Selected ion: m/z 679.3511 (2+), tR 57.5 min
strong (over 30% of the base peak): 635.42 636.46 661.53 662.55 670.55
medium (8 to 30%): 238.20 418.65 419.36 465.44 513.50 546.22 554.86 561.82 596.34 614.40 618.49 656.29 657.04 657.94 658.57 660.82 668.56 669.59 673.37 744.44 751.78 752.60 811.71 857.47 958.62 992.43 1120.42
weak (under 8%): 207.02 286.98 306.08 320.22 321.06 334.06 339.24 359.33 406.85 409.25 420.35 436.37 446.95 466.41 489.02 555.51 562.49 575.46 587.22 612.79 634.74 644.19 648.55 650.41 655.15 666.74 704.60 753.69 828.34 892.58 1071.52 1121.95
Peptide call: NTALTLAC[Carbamidomethyl]FQGR[Label:13C(6)]
Chance of being right: 99%
Mods: carbamidomethylation on C8 and a heavy SILAC label on R12; Molecular formula: C51[13C]6H94N18O18S; Calculated monoisotopic mass: 1356.6915 Da; Bond coverage: 8 of 11
Fragment annotation:
238.20: y2
513.50: y4
673.37: y5
744.44: y6
857.47: y7
958.62: y8
1071.52: y9
286.98: b3
614.40: b6
992.43: b9
1120.42: b10
656.29: y5-NH3
596.34: b6-H2O
828.34: b8-NH3
670.55: parent-H2O++

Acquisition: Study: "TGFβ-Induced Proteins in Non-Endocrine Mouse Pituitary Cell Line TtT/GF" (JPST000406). Material from Mus musculus was analysed. Sample details: strain: TtT/GF; material: cultured cells; silac mix: vehicle (light) and TGFβ (heavy); fraction: fraction 19. The protein sample was treated with trypsin for digestion. Data acquired on LTQ Orbitrap. The fragment scans are low resolution (about ±0.5 m/z).